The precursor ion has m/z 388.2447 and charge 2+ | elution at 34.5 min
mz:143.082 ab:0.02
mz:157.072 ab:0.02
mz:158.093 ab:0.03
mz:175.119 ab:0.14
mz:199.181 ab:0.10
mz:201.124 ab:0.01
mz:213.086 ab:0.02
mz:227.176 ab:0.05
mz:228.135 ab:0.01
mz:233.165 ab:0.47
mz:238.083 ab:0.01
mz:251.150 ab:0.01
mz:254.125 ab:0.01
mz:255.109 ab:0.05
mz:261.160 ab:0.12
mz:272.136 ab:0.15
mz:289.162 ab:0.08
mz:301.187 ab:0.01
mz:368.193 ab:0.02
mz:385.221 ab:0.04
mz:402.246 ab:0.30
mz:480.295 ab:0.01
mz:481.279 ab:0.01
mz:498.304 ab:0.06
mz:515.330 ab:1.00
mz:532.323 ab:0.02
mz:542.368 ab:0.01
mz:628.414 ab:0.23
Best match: IFLGLGR
Confidence: 55%
Runners-up: -
Marked peaks:
  175.119 y1
  402.246 y4
  515.330 y5
  261.160 b2
  158.093 y1-NH3
  385.221 y4-NH3
  498.304 y5-NH3
  233.165 a2
  228.135 int GLG

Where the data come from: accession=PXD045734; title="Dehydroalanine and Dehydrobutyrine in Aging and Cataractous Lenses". Sample origin: Homo sapiens. Sample details: material: lens fiber cells; extract: urea-insoluble fraction. Enzyme used for proteolysis: trypsin. Note that the data were acquired on Q Exactive with HCD fragmentation.